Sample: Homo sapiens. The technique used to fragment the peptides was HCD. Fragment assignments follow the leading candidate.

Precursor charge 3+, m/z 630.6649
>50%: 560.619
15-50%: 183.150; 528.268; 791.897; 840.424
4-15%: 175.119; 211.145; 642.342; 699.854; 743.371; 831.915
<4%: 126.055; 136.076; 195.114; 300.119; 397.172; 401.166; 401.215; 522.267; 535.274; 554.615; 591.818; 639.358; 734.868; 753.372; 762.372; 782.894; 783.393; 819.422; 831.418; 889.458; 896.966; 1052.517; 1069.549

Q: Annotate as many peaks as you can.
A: immonium Y 136.08, y1 175.12, a2 183.15, internal-PP 195.11, b2 211.15, internal-PSD 300.12, internal-PPSD 397.17, internal-PSDT 401.17, y3 401.22, y13 3+ 528.27, y8 2+ 535.27, y14 3+ 560.62, y9 2+ 591.82, y5-NH3 639.36, y10 2+ 642.34, y11 2+ 699.85, y12 2+ 743.37, y13-H2O 2+ 782.89, y13 2+ 791.90, y14-H2O 2+ 831.42, y14-NH3 2+ 831.92, y14 2+ 840.42, y7-NH3 889.46, y15 2+ 896.97, y8-NH3 1052.52, y8 1069.55

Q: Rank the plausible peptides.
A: PLPPSDTIYSYVRPER
Probability: 0.99